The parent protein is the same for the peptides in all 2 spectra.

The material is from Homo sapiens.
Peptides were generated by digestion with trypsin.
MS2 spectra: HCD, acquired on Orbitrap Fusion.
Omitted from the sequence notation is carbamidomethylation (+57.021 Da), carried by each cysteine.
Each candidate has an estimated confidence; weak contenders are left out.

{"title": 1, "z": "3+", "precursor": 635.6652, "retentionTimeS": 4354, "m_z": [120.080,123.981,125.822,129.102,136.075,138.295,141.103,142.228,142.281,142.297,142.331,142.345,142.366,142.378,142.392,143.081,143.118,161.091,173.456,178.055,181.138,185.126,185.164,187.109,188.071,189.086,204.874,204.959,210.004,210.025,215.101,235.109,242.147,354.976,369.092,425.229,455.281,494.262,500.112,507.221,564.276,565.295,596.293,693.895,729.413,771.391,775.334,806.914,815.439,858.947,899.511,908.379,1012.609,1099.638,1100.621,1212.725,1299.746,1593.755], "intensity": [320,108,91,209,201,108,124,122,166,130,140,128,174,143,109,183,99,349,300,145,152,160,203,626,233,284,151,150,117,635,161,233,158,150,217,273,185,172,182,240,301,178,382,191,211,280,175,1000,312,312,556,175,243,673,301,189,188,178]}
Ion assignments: y1 181.138, y7 899.511, y8 1012.609, y9 1099.638, y10 1212.725, y11 1299.746, y12++ 693.895, y13++ 729.413, y15++ 815.439, y16++ 858.947, b2 189.086, y15-NH3++ 806.914, b16-H2O 1593.755, a2 161.091
Peptide matches:
1) TSSGDASSLSIEETNK[+4.0251]LR[+6.0201], 0.99

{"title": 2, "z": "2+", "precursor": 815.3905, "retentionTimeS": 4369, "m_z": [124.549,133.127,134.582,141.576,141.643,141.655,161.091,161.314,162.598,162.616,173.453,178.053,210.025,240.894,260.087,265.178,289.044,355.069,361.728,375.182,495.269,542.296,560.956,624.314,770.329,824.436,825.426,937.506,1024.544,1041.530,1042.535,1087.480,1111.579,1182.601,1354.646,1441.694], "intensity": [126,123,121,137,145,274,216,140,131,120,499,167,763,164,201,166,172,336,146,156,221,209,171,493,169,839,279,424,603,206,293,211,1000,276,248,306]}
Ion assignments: y2 265.178, y4 495.269, y5 624.314, y7 824.436, y8 937.506, y9 1024.544, y10 1111.579, y11 1182.601, y13 1354.646, y14 1441.694, y1-H2O 133.127, a2 161.091, int SGD 260.087
Peptide matches:
1) TSSGDASSLSIEETNK[+4.0251], 0.99

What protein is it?
U4/U6.U5 tri-snRNP-associated protein 1 (SART1, O43290).

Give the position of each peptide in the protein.
TSSGDASSLSIEETNK (110-125), TSSGDASSLSIEETNKLR (110-127).

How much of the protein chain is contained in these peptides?
Coverage 2% (18/800 residues).